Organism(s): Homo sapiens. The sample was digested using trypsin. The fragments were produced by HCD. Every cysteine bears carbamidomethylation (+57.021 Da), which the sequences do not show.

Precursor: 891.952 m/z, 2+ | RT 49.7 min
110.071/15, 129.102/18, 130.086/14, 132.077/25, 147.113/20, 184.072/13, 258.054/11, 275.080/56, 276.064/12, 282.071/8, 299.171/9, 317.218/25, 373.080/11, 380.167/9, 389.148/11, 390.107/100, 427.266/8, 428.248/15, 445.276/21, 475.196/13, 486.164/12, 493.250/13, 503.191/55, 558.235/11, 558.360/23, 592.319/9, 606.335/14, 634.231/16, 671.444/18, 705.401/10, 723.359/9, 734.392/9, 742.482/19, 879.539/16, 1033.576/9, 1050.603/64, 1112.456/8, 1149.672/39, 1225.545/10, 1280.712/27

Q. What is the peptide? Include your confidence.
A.
#1 NCDLMVGNHALIQGLK [99%]

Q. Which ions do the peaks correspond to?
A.
mz,ion
110.071,Imm-H
129.102,y1-H2O
130.086,y1-NH3
147.113,y1
258.054,b2-NH3
275.080,b2
276.064,internal CD
299.171,internal IQG
317.218,y3
373.080,b3-NH3
380.167,internal GNHA
389.148,internal CDL
390.107,b3
427.266,y4-H2O
428.248,y4-NH3
445.276,y4
475.196,a4
486.164,b4-NH3
503.191,b4
558.360,y5
634.231,b5
671.444,y6
742.482,y7
879.539,y8
1033.576,y10-NH3
1050.603,y10
1112.456,b10
1149.672,y11
1225.545,b11
1280.712,y12

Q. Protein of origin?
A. 2-hydroxyacylsphingosine 1-beta-galactosyltransferase (UGT8, Q16880), residues 113 to 128.

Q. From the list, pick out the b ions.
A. b2, b3, b4, b5, b10 and b11.